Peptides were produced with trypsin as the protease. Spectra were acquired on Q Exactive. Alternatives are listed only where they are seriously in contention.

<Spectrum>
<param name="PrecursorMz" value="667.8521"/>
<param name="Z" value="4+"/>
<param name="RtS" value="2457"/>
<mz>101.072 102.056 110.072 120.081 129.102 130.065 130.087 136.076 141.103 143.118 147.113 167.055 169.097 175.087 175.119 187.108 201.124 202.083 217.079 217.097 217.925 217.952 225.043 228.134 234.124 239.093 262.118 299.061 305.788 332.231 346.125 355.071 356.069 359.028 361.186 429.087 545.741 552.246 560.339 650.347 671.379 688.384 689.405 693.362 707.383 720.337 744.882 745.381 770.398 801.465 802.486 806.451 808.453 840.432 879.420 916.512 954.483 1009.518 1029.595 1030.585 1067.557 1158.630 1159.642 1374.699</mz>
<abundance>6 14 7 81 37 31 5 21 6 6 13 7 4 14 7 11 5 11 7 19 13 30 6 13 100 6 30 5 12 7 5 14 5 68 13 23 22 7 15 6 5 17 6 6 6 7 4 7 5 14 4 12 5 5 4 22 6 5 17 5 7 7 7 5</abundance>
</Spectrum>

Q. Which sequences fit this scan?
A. NFVASHIANILNSEELDIQDLK(cam)K (strong); alternatively NFVASHIANILNSEELDIQD(cam)LKK (very weak)
The site of the modification is ambiguous.

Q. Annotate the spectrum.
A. immonium Q 101.07; immonium E 102.06; immonium H 110.07; immonium F 120.08; y1-H2O+ 129.10; y1-NH3+ 130.09; y1+ 147.11; a2+ 234.12; b2+ 262.12; y2+ 332.23; internal SEE 346.13; b3+ 361.19; y4+ 560.34; y5-NH3+ 671.38; y12++ 744.88; y12++ isotope 745.38; b8+ 840.43; y7+ 916.51; b9+ 954.48; y8+ 1029.60; b10+ 1067.56; y9+ 1158.63; y9+ isotope 1159.64; y11+ 1374.70

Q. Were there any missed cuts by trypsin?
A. No missed cleavages.

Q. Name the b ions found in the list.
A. b2, b3, b8, b9 and b10.